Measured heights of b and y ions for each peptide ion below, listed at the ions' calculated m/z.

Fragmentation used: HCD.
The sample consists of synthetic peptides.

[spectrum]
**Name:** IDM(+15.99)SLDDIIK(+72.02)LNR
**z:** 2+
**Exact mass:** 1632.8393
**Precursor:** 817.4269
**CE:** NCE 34
[175.119 786] "y1"
[229.118 262] "b2"
[289.162 224] "y2"
[402.246 220] "y3"
[602.362 512] "y4"
[715.446 578] "y5"
[828.530 314] "y6"
[943.557 423] "y7"
[1058.584 999] "y8"
[1171.668 614] "y9"
[1258.700 714] "y10"

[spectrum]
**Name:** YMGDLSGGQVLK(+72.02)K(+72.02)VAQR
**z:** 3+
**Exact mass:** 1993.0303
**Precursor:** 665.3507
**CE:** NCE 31
[175.119 822] "y1"
[295.111 43] "b2"
[303.178 306] "y2"
[337.203 133] "y5++"
[374.215 878] "y3"
[437.261 105] "y6++"
[473.283 579] "y4"
[493.803 17] "y7++"
[673.399 999] "y5"
[724.297 31] "b7"
[873.515 503] "y6"
[909.377 179] "b9"
[910.467 85] "b16++"
[986.599 475] "y7"
[1008.445 39] "b10"
[1085.668 220] "y8"

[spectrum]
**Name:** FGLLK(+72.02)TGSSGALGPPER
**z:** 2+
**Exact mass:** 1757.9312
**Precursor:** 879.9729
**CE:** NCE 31
[175.119 852] "y1"
[205.097 336] "b2"
[304.162 639] "y2"
[318.181 999] "b3"
[431.265 150] "b4"
[498.267 247] "y4"
[514.262 29] "y11++"
[546.290 522] "b11++"
[555.289 616] "y5"
[631.381 71] "b5"
[668.373 327] "y6"
[679.869 72] "b14++"
[721.386 59] "y14++"
[789.451 67] "b7"
[796.431 184] "y8"
[806.439 326] "y16++"
[883.463 278] "y9"
[970.495 217] "y10"
[1027.517 706] "y11"
[1091.573 62] "b11"
[1128.564 942] "y12"
[1204.657 70] "b12"
[1328.680 859] "y13"
[1441.765 62] "y14"
[1455.784 26] "b15"
[1611.870 13] "y16"

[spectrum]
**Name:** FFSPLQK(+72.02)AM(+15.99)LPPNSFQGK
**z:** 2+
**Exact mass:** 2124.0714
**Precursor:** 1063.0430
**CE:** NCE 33
[147.113 16] "y1"
[204.134 55] "y2"
[295.144 50] "b2"
[332.193 50] "y3"
[382.176 31] "b3"
[479.261 39] "y4"
[566.293 53] "y5"
[592.313 20] "b5"
[680.336 26] "y6"
[720.372 13] "b6"
[777.389 90] "y7"
[872.459 25] "y15++"
[874.442 999] "y8"
[987.526 108] "y9"
[1134.561 66] "y10"
[1138.560 24] "b9"
[1205.598 121] "y11"
[1405.714 65] "y12"
[1533.773 14] "y13"

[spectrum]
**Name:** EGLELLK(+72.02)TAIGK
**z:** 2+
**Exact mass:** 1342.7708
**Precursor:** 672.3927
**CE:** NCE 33
[147.113 133] "y1"
[187.071 466] "b2"
[204.134 741] "y2"
[300.155 323] "b3"
[317.218 346] "y3"
[388.255 343] "y4"
[401.755 59] "y7++"
[429.198 174] "b4"
[458.297 82] "y8++"
[489.303 634] "y5"
[514.287 76] "b9++"
[542.282 67] "b5"
[655.366 23] "b6"
[689.419 978] "y6"
[802.503 999] "y7"
[855.482 15] "b7"
[915.587 739] "y8"
[1044.630 475] "y9"
[1157.714 26] "y10"
[1214.735 39] "y11"

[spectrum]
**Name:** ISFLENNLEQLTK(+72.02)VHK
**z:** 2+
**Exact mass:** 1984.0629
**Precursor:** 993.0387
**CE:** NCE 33
[147.113 192] "y1"
[201.123 270] "b2"
[284.172 856] "y2"
[348.192 649] "b3"
[383.240 364] "y3"
[461.276 170] "b4"
[583.356 408] "y4"
[684.404 624] "y5"
[704.361 103] "b6"
[797.488 502] "y6"
[818.404 153] "b7"
[925.547 476] "y7"
[931.488 123] "b8"
[1054.589 999] "y8"
[1167.673 460] "y9"
[1281.716 437] "y10"
[1395.759 741] "y11"
[1524.802 644] "y12"
[1637.886 161] "y13"

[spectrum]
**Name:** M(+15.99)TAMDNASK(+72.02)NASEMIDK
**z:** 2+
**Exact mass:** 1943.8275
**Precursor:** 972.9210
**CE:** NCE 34
[147.113 284] "y1"
[249.090 999] "b2"
[262.140 478] "y2"
[320.127 525] "b3"
[375.224 306] "y3"
[506.264 333] "y4"
[566.195 90] "b5"
[635.307 163] "y5"
[722.339 344] "y6"
[793.376 249] "y7"
[907.419 453] "y8"
[1107.535 208] "y9"
[1194.567 338] "y10"
[1265.604 205] "y11"
[1379.647 181] "y12"
[1494.674 166] "y13"
[1625.715 169] "y14"

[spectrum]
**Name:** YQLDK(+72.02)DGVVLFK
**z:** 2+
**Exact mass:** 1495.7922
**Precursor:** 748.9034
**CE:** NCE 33
[147.113 217] "y1"
[292.129 999] "b2"
[294.181 450] "y2"
[405.213 76] "b3"
[407.265 304] "y3"
[489.287 37] "y8++"
[506.334 305] "y4"
[520.240 44] "b4"
[603.342 22] "y10++"
[605.402 31] "y5"
[662.424 321] "y6"
[720.356 14] "b5"
[777.451 277] "y7"
[892.405 22] "b7"
[977.567 251] "y8"
[991.473 39] "b8"
[1092.594 423] "y9"
[1205.678 721] "y10"